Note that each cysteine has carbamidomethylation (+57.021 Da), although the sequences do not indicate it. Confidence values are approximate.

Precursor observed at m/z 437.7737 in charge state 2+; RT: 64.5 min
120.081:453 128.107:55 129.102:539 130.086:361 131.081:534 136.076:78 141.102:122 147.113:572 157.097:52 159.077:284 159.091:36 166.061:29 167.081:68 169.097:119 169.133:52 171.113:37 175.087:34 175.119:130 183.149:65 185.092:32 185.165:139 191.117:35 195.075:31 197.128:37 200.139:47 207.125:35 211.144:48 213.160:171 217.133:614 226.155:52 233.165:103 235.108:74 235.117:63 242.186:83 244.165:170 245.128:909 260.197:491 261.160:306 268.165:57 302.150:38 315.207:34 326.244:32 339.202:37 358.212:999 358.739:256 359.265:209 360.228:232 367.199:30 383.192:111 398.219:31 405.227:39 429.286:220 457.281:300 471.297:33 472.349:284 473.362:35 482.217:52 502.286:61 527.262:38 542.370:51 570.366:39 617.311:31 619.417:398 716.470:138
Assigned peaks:
F immonium 120.08
y1-H2O 129.10
y1-NH3 130.09
a2 131.08
y1 147.11
b2 159.08
y2-H2O 242.19
y2 260.20
internal LVL 326.24
internal PFL 358.21
y6(2+) 358.74
y3 359.27
internal FLV 360.23
internal PFLV 457.28
y4 472.35
internal PFLVL 570.37
y5 619.42
y6 716.47
Possible identities:
  ASPFLVLK [almost certain, 99%]
Mods: none; Formula: C43H71N9O10; Error: +0.5 ppm; Cleavages seen: 6 of 7; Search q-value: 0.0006; Observed mass: 873.533 Da

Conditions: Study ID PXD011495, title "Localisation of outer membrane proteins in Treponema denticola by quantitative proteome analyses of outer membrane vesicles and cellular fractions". The sample material stems from Treponema denticola ATCC 35405. Experimental condition: strain: ATCC 35405. The digest was prepared with trypsin. For these measurements the instrument was Q Exactive.